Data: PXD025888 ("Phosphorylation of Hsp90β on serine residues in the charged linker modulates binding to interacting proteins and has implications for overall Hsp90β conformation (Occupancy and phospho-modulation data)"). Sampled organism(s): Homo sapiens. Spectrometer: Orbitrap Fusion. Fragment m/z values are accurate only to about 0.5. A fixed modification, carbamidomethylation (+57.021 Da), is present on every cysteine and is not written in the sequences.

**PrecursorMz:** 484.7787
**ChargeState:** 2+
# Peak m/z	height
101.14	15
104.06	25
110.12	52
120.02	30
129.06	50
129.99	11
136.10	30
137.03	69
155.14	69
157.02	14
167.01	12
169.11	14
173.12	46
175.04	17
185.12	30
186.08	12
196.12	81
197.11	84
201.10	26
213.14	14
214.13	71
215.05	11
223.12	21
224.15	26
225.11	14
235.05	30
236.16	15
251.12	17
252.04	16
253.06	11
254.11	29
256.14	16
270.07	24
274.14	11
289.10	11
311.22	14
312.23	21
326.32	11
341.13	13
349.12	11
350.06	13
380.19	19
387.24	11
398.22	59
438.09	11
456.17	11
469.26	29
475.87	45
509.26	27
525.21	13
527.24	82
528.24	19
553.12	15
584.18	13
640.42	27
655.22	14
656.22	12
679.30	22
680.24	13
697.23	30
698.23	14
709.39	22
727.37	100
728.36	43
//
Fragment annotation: 727.37 = y7 | 527.24 = y5 | 214.13 = a2 | 137.03 = y1-H2O | 155.14 = y1 | 398.22 = y4 | 475.87 = precursor-H2O(2+) | 728.36 = y7 M+1 | 254.11 = y2 | 640.42 = y6 | 509.26 = y5-H2O | 224.15 = b2-H2O | 709.39 = y7-H2O | 528.24 = y5 M+1 | 380.19 = y4-H2O | 101.14 = a1 | 311.22 = b3-H2O | 341.13 = y3
Top hit: QISLEGSVK[Label:13C(6)15N(2)], probability 99%
Modifications: a heavy SILAC label on K9; Chemical formula: C35[13C]6H73N9[15N]2O15; Precursor mass error: -0.1 ppm; Intensity explained: 43%; Cleavages seen: 7 of 8; Taxon: Homo sapiens; Residues the ladder does not order: Q1-I2